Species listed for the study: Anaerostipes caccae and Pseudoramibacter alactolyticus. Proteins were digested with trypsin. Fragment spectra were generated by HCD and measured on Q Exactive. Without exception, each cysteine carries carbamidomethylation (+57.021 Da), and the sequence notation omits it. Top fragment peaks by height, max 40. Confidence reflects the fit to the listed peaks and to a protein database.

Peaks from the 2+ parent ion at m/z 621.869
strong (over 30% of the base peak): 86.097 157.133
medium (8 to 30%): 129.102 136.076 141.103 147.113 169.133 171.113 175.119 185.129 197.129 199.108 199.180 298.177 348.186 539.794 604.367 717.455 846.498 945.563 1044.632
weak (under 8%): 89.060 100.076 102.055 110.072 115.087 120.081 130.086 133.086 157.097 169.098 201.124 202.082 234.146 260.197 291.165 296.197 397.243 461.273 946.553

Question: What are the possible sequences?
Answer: TPVVELGSTVIK (prob. 99%)

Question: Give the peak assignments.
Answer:
immonium L/I	86.10
immonium E	102.06
y1-H2O	129.10
y1-NH3	130.09
y1	147.11
internal-PV-CO	169.13
a2	171.11
internal-PV	197.13
b2	199.11
internal-TV	201.12
y2	260.20
internal-PVV	296.20
b3	298.18
b4	397.24
y6	604.37
y7	717.46
y8	846.50
y9	945.56
y10	1044.63

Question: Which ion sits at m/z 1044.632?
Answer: m/z 1044.632, ion y10, the last 10 residues (VVELGSTVIK), charge 1+.

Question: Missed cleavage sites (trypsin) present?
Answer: Missed sites: 0.

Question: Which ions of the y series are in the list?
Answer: y1, y2, y6, y7, y8, y9 and y10.

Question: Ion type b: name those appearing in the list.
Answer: b2, b3 and b4.